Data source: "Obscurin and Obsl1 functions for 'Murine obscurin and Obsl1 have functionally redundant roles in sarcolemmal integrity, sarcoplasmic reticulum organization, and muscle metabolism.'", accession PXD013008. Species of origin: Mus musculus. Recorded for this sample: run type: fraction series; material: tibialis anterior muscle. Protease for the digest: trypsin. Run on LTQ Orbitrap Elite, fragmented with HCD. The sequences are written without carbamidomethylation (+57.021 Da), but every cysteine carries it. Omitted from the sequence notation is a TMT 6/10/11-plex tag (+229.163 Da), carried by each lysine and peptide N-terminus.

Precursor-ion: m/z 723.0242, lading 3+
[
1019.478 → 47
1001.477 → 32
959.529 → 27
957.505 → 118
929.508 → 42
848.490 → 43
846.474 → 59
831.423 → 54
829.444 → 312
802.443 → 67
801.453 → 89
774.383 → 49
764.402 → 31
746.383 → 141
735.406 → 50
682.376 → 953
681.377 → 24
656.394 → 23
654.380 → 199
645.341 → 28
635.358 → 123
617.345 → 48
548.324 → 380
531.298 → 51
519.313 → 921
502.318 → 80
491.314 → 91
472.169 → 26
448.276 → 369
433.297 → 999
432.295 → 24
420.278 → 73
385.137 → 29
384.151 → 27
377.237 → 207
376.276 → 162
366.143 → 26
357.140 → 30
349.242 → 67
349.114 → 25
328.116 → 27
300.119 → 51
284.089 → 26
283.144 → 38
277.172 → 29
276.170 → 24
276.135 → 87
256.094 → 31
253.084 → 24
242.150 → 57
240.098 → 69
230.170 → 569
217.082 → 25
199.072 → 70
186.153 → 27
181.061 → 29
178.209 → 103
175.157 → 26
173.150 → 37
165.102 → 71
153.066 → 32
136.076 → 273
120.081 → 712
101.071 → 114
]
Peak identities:
m/z 376.28: y1+
m/z 433.30: y2+
m/z 377.24: b1+
m/z 448.28: b2+
m/z 519.31: b3+
m/z 682.38: b4+
m/z 829.44: b5+
m/z 957.51: b6+
m/z 617.35: y4-NH3+
m/z 746.38: y5-NH3+
m/z 349.24: a1+
m/z 420.28: a2+
m/z 491.31: a3+
m/z 654.38: a4+
m/z 801.45: a5+
m/z 929.51: a6+
m/z 199.07: ES-H2O internal
m/z 217.08: ES internal
m/z 276.14: FQ internal
m/z 101.07: imm(Q)
m/z 120.08: imm(F)
m/z 136.08: imm(Y)
m/z 230.17: whole tag
Candidate: FAAYFQQGDM(ox)ESNGK
Reliability: secure
Formula: C90[13C]8H145N21[15N]2O30S
Intensity explained: 76%
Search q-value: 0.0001
Protein: Glucose-6-phosphate isomerase (Gpi, P06745)
Position in protein: 348-362
Residues the ladder does not order: Q7-N13